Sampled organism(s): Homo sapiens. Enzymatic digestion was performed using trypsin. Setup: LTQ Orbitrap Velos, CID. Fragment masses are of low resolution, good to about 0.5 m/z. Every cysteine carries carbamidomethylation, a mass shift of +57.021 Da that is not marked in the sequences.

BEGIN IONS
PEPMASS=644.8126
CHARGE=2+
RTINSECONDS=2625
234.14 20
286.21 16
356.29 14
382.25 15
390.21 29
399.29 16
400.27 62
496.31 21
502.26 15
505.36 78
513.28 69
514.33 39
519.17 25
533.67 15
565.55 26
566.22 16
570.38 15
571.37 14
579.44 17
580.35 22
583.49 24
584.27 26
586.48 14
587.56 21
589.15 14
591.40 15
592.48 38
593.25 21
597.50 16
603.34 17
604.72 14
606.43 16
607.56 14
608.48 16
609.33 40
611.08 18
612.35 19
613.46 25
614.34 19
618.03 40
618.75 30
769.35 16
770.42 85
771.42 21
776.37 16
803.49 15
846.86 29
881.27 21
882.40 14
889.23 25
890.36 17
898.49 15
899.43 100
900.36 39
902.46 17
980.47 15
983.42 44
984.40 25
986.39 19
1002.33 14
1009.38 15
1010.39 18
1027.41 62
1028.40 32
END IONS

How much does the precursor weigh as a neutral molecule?
1287.611 Da, obtained as 2 × (m/z − 1.00728).

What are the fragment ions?
286.21	y2
400.27	y3
513.28	y4
770.42	y6
899.43	y7
1027.41	y8
390.21	b3
519.17	b4
776.37	b6
502.26	b4-NH3
986.39	b8-NH3
234.14	a2
771.42	y6 M+1
900.36	y7 M+1
1028.40	y8 M+1

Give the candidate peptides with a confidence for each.
NFQEEQINTR[Label:13C(6)15N(4)], confident

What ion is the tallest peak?
m/z 899.43 represents y7, namely the last 7 residues (EEQINTR), charge 1+.

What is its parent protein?
DnaJ homolog subfamily C member 10 (DNAJC10, Q8IXB1), residues 757 to 766.

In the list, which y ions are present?
y2, y3, y4, y6, y7 and y8.